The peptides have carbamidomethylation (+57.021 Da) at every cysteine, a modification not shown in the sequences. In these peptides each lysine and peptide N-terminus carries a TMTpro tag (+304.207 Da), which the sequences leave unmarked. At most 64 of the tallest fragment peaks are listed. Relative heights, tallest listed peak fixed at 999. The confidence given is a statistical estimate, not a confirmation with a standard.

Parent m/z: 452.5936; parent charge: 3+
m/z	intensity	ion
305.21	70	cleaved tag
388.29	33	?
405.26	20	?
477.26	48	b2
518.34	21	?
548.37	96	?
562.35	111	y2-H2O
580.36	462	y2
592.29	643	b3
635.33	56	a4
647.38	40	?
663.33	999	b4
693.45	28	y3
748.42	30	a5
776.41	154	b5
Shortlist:
1. GDDALEK - 98%
Modified residues: only the fixed ones
Formula: C46[13C]14H100N10[15N]4O20
Calculated mass: 1354.7589 Da
Mass error: +0.0 ppm
Share of listed intensity explained: 93%
Cleavages seen: 4 of 6
Protein: Phosphoserine aminotransferase (PSAT1, Q9Y617)
Protein's organism: Homo sapiens

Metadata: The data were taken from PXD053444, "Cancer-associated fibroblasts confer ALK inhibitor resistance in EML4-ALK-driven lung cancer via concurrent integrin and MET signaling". Sample: Homo sapiens. Recorded for this sample: run type: fraction series; extract: whole proteome (no phospho-enrichment); tmt channels: vehicle (DMSO) or ALK inhibitor (AL1), monoculture or coculture with fibroblasts, 4 replicates each; fraction: 07. Proteins were proteolysed with trypsin. For these measurements the instrument was Q Exactive.